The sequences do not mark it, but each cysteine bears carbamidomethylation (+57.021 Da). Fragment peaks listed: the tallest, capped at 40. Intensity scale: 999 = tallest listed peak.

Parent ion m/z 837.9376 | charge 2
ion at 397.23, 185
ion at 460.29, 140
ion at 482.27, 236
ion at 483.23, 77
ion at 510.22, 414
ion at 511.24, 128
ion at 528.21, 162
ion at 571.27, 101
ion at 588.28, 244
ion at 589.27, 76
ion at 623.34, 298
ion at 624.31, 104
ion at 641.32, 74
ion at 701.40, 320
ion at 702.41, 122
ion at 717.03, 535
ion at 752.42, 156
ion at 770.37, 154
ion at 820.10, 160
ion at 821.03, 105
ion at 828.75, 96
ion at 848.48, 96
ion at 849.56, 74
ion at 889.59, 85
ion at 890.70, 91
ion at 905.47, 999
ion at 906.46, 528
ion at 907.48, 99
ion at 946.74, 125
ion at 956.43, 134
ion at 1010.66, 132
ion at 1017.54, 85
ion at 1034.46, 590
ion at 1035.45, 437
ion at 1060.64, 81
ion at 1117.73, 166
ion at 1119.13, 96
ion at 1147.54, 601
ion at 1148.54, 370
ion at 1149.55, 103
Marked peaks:
848.48  y7
905.47  y8
1034.46  y9
641.32  b6
770.37  b7
1017.54  y9-NH3
623.34  b6-H2O
752.42  b7-H2O
828.75  parent-H2O(2+)
906.46  y8 M+1
1035.45  y9 M+1
Proposed peptide: IQQGLTEGQIMEVTK (more likely than not, 75%); or another sequence or form (less likely, 25%)
Neutral mass: 1673.861 Da

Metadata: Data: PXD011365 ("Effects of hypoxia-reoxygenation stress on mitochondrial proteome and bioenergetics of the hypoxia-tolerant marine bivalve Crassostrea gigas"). The sample analysed here came from Magallana gigas. Recorded for this sample: material: gill mitochondria; extract: phosphoprotein-enriched mitochondrial proteins. Enzyme: trypsin. Low-resolution MS/MS; allow 0.5 m/z on fragment masses.